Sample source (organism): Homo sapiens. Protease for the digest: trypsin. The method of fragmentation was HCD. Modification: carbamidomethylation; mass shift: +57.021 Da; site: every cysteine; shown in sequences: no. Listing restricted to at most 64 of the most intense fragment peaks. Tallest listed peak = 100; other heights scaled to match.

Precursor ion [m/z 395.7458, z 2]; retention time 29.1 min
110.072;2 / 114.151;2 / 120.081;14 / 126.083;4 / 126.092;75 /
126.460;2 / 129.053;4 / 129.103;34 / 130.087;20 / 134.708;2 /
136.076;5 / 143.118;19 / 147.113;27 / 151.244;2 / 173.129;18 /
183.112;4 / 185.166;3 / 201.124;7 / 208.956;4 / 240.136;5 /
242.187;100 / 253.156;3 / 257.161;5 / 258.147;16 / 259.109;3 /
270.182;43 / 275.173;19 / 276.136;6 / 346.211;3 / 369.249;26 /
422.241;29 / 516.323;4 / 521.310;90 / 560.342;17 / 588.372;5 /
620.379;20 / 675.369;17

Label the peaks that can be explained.
120.08 [F immonium]; 129.10 [y1-H2O]; 130.09 [y1-NH3]; 143.12 [a1]; 147.11 [y1]; 242.19 [a2]; 253.16 [b2-NH3]; 257.16 [y2-H2O]; 258.15 [y2-NH3]; 270.18 [b2]; 275.17 [y2]; 276.14 [FQ internal]; 346.21 [VVF internal]; 369.25 [b3]; 422.24 [y3]; 516.32 [b4]; 521.31 [y4]; 620.38 [y5]

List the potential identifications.
(ac)-KVVFQK
Est. probability: 98%

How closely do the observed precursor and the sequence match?
We calculate m/z 395.7447, so the error is +2.7 ppm.

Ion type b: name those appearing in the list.
b2, b3 and b4.

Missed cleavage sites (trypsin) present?
1: after K1.